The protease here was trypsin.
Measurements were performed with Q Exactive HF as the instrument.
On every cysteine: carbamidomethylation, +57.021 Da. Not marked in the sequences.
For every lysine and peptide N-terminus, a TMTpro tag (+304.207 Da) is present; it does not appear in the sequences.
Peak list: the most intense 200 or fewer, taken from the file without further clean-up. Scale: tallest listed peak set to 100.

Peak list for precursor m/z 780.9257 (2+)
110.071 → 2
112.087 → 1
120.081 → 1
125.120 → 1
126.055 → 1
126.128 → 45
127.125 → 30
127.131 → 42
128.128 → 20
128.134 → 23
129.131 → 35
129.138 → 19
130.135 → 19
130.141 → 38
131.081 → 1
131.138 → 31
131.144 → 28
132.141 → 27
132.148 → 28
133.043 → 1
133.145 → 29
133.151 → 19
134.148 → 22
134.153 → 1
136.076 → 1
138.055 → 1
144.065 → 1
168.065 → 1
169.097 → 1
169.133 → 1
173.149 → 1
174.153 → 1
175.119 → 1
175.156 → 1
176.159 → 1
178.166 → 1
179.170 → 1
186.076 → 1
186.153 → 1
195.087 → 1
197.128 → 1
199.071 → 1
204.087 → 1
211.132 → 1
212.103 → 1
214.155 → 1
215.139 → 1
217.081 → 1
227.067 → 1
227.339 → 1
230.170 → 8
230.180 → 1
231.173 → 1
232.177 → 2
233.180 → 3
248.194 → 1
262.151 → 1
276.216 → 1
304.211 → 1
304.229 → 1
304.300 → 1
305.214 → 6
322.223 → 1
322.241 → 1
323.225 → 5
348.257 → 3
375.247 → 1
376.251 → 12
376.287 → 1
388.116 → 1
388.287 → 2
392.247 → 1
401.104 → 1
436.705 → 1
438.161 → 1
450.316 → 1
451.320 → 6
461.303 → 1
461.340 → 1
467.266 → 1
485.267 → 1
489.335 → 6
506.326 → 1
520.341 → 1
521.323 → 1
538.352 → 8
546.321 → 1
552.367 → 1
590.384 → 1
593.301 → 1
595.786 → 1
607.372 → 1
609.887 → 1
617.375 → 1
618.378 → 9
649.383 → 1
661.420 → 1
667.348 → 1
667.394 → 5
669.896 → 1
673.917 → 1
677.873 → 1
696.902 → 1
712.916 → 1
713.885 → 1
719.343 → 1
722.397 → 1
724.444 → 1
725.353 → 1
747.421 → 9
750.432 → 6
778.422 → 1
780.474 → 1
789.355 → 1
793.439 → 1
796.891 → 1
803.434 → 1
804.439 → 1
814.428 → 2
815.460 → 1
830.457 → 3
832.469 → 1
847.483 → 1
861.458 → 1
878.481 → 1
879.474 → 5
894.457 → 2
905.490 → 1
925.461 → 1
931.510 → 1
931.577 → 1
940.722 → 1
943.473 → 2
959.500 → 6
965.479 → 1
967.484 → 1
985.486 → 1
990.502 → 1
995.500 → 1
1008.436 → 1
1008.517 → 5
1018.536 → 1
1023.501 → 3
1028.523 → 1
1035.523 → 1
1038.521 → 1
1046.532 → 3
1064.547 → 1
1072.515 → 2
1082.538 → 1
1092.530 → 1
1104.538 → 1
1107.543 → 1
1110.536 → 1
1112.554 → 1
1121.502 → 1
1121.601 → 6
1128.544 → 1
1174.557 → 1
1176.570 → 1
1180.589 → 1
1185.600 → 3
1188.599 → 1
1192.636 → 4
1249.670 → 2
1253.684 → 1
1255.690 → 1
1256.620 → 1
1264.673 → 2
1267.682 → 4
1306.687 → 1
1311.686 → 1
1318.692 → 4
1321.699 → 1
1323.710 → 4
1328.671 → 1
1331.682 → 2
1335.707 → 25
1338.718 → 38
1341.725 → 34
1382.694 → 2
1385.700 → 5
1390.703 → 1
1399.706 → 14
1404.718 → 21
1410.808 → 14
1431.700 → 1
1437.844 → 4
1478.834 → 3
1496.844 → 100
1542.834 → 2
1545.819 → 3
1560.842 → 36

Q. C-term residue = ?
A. K (lysine).

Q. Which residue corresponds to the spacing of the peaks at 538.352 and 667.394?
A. The gap comes to 129.042. The residue that fits is glutamate (E), residue mass 129.043.

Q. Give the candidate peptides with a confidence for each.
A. ALEEM(+15.99)ESK [high]

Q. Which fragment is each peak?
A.
- 126.13: reporter ion
- 127.13: reporter ion
- 127.13: reporter ion
- 128.13: reporter ion
- 128.13: reporter ion
- 129.13: reporter ion
- 129.14: reporter ion
- 130.14: reporter ion
- 130.14: reporter ion
- 131.14: reporter ion
- 131.14: reporter ion
- 132.14: reporter ion
- 132.15: reporter ion
- 133.15: reporter ion
- 133.15: reporter ion
- 134.15: reporter ion
- 134.15: reporter ion
- 305.21: whole tag
- 348.26: a1
- 376.25: b1
- 451.32: y1
- 461.34: a2
- 489.34: b2
- 520.34: y2-H2O
- 521.32: y2-NH3
- 538.35: y2
- 590.38: a3
- 593.30: y7++
- 618.38: b3
- 649.38: y3-H2O
- 667.39: y3
- 747.42: b4
- 750.43: y4-CH4SO
- 814.43: y4
- 830.46: b5-CH4SO
- 879.47: y5-CH4SO
- 894.46: b5
- 925.46: y5-H2O
- 943.47: y5
- 959.50: b6-CH4SO
- 995.50: a6
- 1008.52: y6-CH4SO
- 1023.50: b6
- 1046.53: b7-CH4SO
- 1072.52: y6
- 1082.54: a7
- 1092.53: b7-H2O
- 1110.54: b7
- 1121.60: y7-CH4SO
- 1185.60: y7
- 1560.84: parent

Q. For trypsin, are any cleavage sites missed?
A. None.